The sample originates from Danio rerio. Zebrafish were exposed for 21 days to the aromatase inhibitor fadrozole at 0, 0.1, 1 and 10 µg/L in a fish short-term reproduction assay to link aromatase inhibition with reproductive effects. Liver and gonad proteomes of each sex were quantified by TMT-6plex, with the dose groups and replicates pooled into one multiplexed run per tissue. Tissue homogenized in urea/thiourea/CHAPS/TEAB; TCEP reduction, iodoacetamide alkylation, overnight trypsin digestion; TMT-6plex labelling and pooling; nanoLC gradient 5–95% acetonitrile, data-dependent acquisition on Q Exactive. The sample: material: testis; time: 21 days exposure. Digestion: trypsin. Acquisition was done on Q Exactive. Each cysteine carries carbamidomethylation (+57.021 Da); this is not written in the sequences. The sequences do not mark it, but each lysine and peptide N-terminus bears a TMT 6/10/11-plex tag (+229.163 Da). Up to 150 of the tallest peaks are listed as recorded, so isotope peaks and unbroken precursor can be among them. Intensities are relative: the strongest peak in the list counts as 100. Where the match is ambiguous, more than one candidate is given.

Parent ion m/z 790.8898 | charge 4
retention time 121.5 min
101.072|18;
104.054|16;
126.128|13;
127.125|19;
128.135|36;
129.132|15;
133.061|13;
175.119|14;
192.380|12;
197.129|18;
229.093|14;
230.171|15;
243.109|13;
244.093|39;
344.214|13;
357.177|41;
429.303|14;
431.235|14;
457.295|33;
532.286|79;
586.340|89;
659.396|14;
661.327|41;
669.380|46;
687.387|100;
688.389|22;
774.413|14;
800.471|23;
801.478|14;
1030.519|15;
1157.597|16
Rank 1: NIETINNEIDQLMNQMQQIETQQR, 99%
Formula: C127[13C]4H219N38[15N]O47S2
Intensity explained: 95%
Backbone bonds with an ion: 12 of 23
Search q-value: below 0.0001
Organism: Danio rerio
Precursor neutral mass: 3159.530 Da
Fragment matches:
101.07	imm Q
104.05	imm M
126.13	reporter ion
127.13	reporter ion
128.14	reporter ion
129.13	reporter ion
175.12	y1
229.09	NN internal
230.17	whole tag
243.11	NQ internal
244.09	NE internal
344.21	b1
357.18	NEI internal
429.30	a2
431.24	y3
457.30	b2
532.29	y4
586.34	b3
659.40	a4
661.33	y5
669.38	b4-H2O
687.39	b4
688.39	b4+i
774.41	y6
800.47	b5
801.48	b5+i
1030.52	y8
1157.60	b8